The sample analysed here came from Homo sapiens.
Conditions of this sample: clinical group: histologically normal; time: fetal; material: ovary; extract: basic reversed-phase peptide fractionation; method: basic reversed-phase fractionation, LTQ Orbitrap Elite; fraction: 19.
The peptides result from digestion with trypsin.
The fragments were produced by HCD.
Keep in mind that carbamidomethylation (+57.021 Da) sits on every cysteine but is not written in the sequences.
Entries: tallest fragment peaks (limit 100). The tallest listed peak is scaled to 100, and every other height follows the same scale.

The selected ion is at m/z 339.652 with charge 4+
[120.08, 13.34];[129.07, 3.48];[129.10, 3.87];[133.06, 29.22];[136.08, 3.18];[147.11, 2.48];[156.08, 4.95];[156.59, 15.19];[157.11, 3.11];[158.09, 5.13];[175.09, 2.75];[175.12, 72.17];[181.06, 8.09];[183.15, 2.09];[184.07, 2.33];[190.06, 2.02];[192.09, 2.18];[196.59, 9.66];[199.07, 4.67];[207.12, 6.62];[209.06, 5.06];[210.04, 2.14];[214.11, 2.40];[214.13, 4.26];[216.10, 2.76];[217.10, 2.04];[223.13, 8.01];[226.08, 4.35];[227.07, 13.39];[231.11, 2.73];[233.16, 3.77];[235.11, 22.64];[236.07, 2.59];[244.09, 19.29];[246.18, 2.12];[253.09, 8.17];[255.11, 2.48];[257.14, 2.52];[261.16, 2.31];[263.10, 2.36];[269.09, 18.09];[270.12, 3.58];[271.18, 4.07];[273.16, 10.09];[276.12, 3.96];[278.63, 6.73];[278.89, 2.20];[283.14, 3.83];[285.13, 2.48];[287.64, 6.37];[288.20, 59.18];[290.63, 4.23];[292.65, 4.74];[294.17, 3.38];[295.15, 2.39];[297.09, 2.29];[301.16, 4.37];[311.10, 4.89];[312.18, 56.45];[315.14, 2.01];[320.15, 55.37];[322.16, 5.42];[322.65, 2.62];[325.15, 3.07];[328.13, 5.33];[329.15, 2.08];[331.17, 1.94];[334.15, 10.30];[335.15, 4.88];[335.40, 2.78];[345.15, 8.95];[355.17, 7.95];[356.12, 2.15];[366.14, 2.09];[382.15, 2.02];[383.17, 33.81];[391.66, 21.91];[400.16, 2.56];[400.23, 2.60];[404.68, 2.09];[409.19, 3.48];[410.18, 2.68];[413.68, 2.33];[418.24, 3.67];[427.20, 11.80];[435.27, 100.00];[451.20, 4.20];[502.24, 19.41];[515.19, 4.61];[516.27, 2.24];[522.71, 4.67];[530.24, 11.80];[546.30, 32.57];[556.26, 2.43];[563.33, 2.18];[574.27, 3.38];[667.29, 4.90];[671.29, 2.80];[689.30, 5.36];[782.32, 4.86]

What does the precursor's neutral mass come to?
With 1.00728 as the proton mass, (m/z − 1.00728) × 4 = 1354.579 Da.

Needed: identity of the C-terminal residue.
Arginine, R.

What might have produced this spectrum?
(-17.03)-QDRFHDFDHR
How sure: 0.99

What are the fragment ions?
120.08 = immonium F, 156.59 = y2(2+), 157.11 = y1-H2O, 158.09 = y1-NH3, 175.12 = y1, 192.09 = b3(2+), 199.07 = a2, 209.06 = b2-H2O, 210.04 = b2-NH3, 214.11 = y3(2+), 227.07 = b2, 276.12 = y6(3+), 278.63 = y4-H2O(2+), 283.14 = y8(4+), 287.64 = y4(2+), 294.17 = y2-H2O, 295.15 = y2-NH3, 312.18 = y2, 325.15 = y7(3+), 334.15 = b5(2+), 335.15 = prec-H2O(4+), 335.40 = prec-H2O(4+) isotope, 345.15 = y5(2+), 355.17 = a3, 366.14 = b3-NH3, 383.17 = b3, 391.66 = b6(2+), 400.16 = internal-FHD, 404.68 = y6-H2O(2+), 409.19 = y3-H2O, 410.18 = y3-NH3, 413.68 = y6(2+), 427.20 = y3, 502.24 = a4, 515.19 = internal-HDFD, 522.71 = b8(2+), 530.24 = b4, 556.26 = y4-H2O, 574.27 = y4, 667.29 = b5, 671.29 = y5-H2O, 689.30 = y5, 782.32 = b6